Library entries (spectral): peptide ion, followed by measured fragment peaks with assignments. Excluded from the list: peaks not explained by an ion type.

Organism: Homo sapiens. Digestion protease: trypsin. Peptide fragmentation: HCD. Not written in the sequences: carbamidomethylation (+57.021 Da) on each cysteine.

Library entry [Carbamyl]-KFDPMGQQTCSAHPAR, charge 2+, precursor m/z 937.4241
144.114 ... 5 a1
175.119 ... 18 y1
201.106 ... 6 internal PM-CO
229.101 ... 5 internal PM
246.157 ... 5 y2
263.103 ... 3 internal FD
291.182 ... 7 a2
302.150 ... 11 b2-NH3
319.177 ... 4 b2
325.199 ... 2 y3-H2O
326.182 ... 3 y3-NH3
343.208 ... 100 y3
414.179 ... 6 internal PMGQ
417.176 ... 26 b3-NH3
434.202 ... 12 b3
480.268 ... 28 y4
514.235 ... 3 y9++
542.239 ... 2 internal PMGQQ
551.307 ... 8 y5
606.781 ... 9 y11++
638.339 ... 12 y6
645.265 ... 2 b5-NH3
663.304 ... 1 y12-H2O++
672.304 ... 2 y12++
711.827 ... 6 y13-H2O++
712.312 ... 11 y13-NH3++
719.322 ... 2 b6
720.825 ... 97 y13++
769.838 ... 3 y14-NH3++
778.340 ... 16 y14++
798.358 ... 14 y7
830.351 ... 2 b7-NH3
851.876 ... 2 y15++
899.414 ... 26 y8
928.904 ... 20 precursor-NH3++
1010.451 ... 3 y9-NH3
1027.469 ... 23 y9
1155.526 ... 9 y10
1195.536 ... 6 y11-NH3
1212.551 ... 37 y11
1343.600 ... 8 y12
1423.633 ... 5 y13-NH3
1440.647 ... 58 y13
1514.627 ... 7 b13-NH3
1531.649 ... 5 b13
1537.646 ... 2 y14-H2O
1555.660 ... 12 y14
Estimated probability: 99%

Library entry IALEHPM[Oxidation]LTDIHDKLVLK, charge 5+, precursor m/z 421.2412
110.072 ... 56 immonium H
129.103 ... 57 y1-H2O
130.087 ... 33 y1-NH3
147.113 ... 43 y1
157.134 ... 100 a2
185.129 ... 25 b2
242.187 ... 7 y2-H2O
260.199 ... 28 y2
358.182 ... 5 internal PM[Oxidation]L
359.267 ... 15 y3
362.185 ... 8 internal LEH-H2O
380.194 ... 20 internal LEH
417.767 ... 7 y7-H2O++
426.769 ... 45 y7++
472.351 ... 7 y4
483.314 ... 45 y8++
494.276 ... 5 internal IHDK
559.315 ... 6 y14+++
574.255 ... 27 internal PM[Oxidation]LTD
600.447 ... 13 y5
640.014 ... 4 y16+++
640.351 ... 7 y16+++ iso1
715.479 ... 33 y6
737.939 ... 22 y13-CH4SO++
738.440 ... 22 y13-CH4SO++ iso1
769.935 ... 17 y13++
770.443 ... 30 y13++ iso1
852.528 ... 8 y7
1080.659 ... 6 y9
Estimated probability: 99%

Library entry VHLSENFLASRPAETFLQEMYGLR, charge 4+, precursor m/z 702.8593
120.081 ... 61 immonium F
136.076 ... 5 immonium Y
175.118 ... 7 y1
237.134 ... 38 b2
242.148 ... 8 internal LQ
345.223 ... 32 y3
350.216 ... 23 b3
439.706 ... 8 y7-H2O++
508.289 ... 52 y4
639.329 ... 61 y5
680.334 ... 10 b6
768.367 ... 100 y6
776.394 ... 9 b14++
817.916 ... 43 b15-H2O++
826.925 ... 67 b15++
827.413 ... 56 b7
879.406 ... 23 y7-NH3
891.448 ... 21 b16-H2O++
891.946 ... 32 b16-NH3++
896.430 ... 71 y7
900.466 ... 55 b16++
934.967 ... 10 y16++
957.008 ... 11 b17++
1009.515 ... 9 y8
1085.556 ... 9 b19++
1254.659 ... 8 b11
2441.146 ... 8 y21-H2O
Estimated probability: 99%